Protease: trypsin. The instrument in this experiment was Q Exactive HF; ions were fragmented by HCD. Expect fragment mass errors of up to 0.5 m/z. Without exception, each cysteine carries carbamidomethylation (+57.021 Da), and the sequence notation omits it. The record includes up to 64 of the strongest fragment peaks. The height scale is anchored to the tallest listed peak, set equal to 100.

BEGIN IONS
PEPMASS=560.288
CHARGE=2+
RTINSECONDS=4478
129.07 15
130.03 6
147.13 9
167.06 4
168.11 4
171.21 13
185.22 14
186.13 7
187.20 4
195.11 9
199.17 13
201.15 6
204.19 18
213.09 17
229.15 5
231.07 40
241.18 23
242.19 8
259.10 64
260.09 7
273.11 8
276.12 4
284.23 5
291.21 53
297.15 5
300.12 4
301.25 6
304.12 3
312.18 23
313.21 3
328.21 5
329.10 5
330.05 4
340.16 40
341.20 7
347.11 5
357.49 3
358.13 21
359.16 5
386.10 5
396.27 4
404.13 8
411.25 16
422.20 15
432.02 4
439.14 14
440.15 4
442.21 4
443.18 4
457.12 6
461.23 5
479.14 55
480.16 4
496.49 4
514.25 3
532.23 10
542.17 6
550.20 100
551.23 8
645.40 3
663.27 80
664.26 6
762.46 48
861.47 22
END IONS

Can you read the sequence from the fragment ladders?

Neutral precursor mass: 1118.561 Da, from m/z 560.288 at charge 2+.

The y series is read from the C-terminus and starts from water plus a proton (19.018):
y1 147.13: +128.11 = K/Q
y2 204.19: +57.06 = G
y3 291.21: +87.02 = S
y4 422.20: +130.99 = M
y5 479.14: +56.94 = G
y6 550.20: +71.06 = A
y7 663.27: +113.07 = L/I
y8 762.46: +99.19 = V
y9 861.47: +99.01 = V
Last y ion to MH+: 258.10 = tentatively E + E

We read the b series from the N-terminus, starting from a proton (1.007):
b2 259.10: +258.09 = tentatively E + E
b3 358.13: +99.03 = V

That gives (258.09 Da)VVLAGMSG(K/Q); these steps do not settle the rest. L = Leu or Ile.

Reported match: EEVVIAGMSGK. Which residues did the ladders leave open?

258.09 Da is EE, whose residues add up to 258.085.
Total: 1118.564 Da calculated, 1118.561 Da from the precursor.

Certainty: 0.99
Annotation: 550.20 -> y6; 663.27 -> y7; 259.10 -> b2; 479.14 -> y5; 291.21 -> y3; 762.46 -> y8; 231.07 -> a2; 340.16 -> b3-H2O; 241.18 -> b2-H2O; 861.47 -> y9; 358.13 -> b3; 204.19 -> y2; 129.07 -> y1-H2O; 422.20 -> y4; 439.14 -> b4-H2O; 532.23 -> y6-H2O; 147.13 -> y1; 404.13 -> y4-H2O; 273.11 -> y3-H2O; 551.23 -> y6 isotope; 664.26 -> y7 isotope; 359.16 -> b3 isotope; 461.23 -> y5-H2O; 480.16 -> y5 isotope; 645.40 -> y7-H2O